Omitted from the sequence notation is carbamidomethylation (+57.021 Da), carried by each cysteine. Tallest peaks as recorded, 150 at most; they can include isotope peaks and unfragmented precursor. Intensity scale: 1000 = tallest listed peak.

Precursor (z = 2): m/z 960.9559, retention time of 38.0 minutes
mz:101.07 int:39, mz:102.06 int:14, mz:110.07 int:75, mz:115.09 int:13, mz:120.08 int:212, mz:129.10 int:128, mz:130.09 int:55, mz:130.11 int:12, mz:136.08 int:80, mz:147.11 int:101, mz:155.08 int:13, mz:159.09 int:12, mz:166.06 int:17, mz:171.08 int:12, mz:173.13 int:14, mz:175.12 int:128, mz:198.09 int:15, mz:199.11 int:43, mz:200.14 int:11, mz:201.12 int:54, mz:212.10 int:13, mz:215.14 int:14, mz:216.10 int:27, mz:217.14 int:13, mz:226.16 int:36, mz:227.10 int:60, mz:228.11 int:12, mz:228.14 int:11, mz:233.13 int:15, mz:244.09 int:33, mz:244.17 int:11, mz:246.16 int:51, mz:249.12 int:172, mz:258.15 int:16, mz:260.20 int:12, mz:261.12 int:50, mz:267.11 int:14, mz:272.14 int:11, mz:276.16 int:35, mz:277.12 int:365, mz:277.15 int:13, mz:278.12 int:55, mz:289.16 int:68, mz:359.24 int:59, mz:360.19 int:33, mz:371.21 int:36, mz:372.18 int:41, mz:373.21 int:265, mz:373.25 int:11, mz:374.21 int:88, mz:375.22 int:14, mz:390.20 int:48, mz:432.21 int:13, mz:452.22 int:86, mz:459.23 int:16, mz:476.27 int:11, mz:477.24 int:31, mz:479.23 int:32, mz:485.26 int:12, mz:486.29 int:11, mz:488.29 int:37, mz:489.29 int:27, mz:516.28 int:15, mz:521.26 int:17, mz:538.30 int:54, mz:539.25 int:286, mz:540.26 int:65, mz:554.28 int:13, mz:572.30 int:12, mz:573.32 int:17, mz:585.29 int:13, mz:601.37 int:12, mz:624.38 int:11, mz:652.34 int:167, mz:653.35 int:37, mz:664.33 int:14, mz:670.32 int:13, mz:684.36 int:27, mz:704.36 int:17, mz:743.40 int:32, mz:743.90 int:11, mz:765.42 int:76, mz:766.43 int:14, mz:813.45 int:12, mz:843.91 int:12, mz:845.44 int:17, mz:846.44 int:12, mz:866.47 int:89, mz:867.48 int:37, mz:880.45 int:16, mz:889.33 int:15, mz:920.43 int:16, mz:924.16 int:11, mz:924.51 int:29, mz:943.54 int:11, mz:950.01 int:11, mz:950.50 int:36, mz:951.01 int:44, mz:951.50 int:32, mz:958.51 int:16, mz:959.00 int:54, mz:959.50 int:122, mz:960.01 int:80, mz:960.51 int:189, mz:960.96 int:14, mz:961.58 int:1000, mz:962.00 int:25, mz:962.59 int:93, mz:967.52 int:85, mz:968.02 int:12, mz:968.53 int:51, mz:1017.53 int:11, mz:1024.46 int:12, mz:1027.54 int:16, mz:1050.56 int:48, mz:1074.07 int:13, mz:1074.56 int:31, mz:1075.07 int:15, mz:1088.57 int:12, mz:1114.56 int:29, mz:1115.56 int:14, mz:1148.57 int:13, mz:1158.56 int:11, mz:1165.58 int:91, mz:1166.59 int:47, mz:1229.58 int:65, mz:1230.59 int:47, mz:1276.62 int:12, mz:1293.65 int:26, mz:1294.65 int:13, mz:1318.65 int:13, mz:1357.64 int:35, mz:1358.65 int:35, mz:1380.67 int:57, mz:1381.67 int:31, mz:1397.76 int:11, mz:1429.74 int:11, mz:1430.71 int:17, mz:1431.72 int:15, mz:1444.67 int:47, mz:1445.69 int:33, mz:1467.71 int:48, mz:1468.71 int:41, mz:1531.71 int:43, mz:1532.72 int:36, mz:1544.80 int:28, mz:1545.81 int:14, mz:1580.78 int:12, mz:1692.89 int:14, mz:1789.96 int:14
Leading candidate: FELSSQDM(ox)TTLLSYNR
Match confidence: 99%
Chemical formula: C82H129N21O30S
Precursor error: +2.0 ppm
Intensity explained: 45%
Bonds covered: 14 of 15
Protein match: Aldo-keto reductase family 1 member B1 (AKR1B1, P15121)
Organism: Homo sapiens
Peaks accounted for: 101.07: imm(Q), 102.06: imm(E), 120.08: imm(F), 136.08: imm(Y), 173.13: internal LS-CO, 175.12: y1, 198.09: internal SQ-H2O, 201.12: internal LS, 215.14: internal TL, 216.10: internal SQ, 244.09: internal QD, 249.12: a2, 272.14: y2-NH3, 277.12: b2, 278.12: b2 isotope, 289.16: y2, 390.20: b3, 452.22: y3, 459.23: b4-H2O, 477.24: b4, 539.25: y4, 540.26: y4 isotope, 652.34: y5, 670.32: y11-H2O++, 765.42: y6, 766.43: y6 isotope, 866.47: y7, 867.48: y7 isotope, 950.50: y8-NH3, 951.50: y8-NH3 isotope, 967.52: y8, 968.53: y8 isotope, 1050.56: y9-CH4SO, 1114.56: y9, 1115.56: y9 isotope, 1165.58: y10-CH4SO, 1166.59: y10-CH4SO isotope, 1229.58: y10, 1230.59: y10 isotope, 1293.65: y11-CH4SO, 1294.65: y11-CH4SO isotope, 1318.65: b12-CH4SO, 1357.64: y11, 1358.65: y11 isotope, 1380.67: y12-CH4SO, 1381.67: y12-CH4SO isotope, 1444.67: y12, 1467.71: y13-CH4SO, 1468.71: y13-CH4SO isotope, 1531.71: y13, 1532.72: y13 isotope

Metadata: The analysed material came from Homo sapiens. The sample: run type: fraction series; strain: MHCC97H; material: cells; health: hepatocellular carcinoma; method: Q Exactive, data-dependent LC-MS/MS. Fragmentation method: HCD.